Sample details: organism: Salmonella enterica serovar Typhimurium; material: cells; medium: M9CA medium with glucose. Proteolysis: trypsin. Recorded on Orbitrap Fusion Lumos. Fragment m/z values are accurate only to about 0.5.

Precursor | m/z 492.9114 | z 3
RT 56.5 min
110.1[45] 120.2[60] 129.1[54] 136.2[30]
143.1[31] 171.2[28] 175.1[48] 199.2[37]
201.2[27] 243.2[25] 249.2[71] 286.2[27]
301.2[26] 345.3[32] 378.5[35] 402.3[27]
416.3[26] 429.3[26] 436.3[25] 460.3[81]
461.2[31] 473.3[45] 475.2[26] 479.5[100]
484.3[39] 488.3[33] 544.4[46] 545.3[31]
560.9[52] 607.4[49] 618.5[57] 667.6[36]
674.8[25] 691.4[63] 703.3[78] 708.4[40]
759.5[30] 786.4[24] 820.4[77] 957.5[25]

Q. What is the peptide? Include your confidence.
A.
1. AGLDYHEFAAVQR [firm, 99%]

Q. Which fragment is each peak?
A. {"110.1": "imm. H", "120.2": "imm. F", "129.1": "b2", "136.2": "imm. Y", "175.1": "y1", "286.2": "y2-NH3", "402.3": "y3", "473.3": "y4", "479.5": "y8^2", "544.4": "y5", "560.9": "y9^2", "618.5": "y10^2", "674.8": "y11^2", "691.4": "y6", "703.3": "y12^2", "786.4": "b7", "820.4": "y7", "957.5": "y8"}

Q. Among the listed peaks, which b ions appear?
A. b2 and b7.

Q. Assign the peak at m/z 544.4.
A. m/z 544.4 is labelled y5, which refers to the last 5 residues (AAVQR), charge 1+.